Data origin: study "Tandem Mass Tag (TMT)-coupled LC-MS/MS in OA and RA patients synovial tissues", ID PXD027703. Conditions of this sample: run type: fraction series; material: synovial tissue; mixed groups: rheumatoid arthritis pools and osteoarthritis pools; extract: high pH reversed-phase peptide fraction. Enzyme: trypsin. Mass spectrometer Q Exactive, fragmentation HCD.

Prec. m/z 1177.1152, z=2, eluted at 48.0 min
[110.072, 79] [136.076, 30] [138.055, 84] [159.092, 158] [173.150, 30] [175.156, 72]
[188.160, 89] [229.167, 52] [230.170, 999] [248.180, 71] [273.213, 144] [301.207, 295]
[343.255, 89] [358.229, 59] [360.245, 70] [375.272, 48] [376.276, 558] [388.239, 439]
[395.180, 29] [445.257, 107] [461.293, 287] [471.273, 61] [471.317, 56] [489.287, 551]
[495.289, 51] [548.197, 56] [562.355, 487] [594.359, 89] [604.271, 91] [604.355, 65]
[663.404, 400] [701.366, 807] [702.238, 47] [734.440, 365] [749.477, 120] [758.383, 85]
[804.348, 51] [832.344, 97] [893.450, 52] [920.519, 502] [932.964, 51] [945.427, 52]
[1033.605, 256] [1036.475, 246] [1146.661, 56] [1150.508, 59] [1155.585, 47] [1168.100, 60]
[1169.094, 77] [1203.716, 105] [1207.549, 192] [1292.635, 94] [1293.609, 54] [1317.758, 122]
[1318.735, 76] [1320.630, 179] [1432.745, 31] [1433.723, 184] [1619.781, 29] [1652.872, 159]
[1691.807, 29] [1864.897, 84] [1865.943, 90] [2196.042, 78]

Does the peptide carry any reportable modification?
Yes, report a TMT 6/10/11-plex tag on the N-terminus, deamidation on N5 and a TMT 6/10/11-plex tag on K17.

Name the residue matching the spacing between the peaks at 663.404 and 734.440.
Delta = 71.036; match: alanine (A) (residue mass 71.037).

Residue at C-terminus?
Lysine, symbol K.

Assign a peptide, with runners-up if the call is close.
  [+229.1629]-ASTPN[+0.9840]GYDNGIIWATWK[+229.1629]: near certain

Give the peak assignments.
136.076,imm. Y
159.092,imm. W
230.170,whole tag
273.213,a1
301.207,b1
360.245,a2
376.276,y1
388.239,b2
461.293,a3
471.273,b3-H2O
489.287,b3
548.197,PN[+0.9840]GYD internal
562.355,y2
663.404,y3
701.366,b5
734.440,y4
758.383,b6
920.519,y5
932.964,y14++
1033.605,y6
1036.475,b8
1150.508,b9
1168.100,prec-H2O++
1203.716,y8
1207.549,b10
1292.635,a11
1317.758,y9
1320.630,b11
1433.723,b12
1619.781,b13
1652.872,y12

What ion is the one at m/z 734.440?
The m/z 734.440 peak is y4, meaning the last 4 residues (ATWK), charge 1+.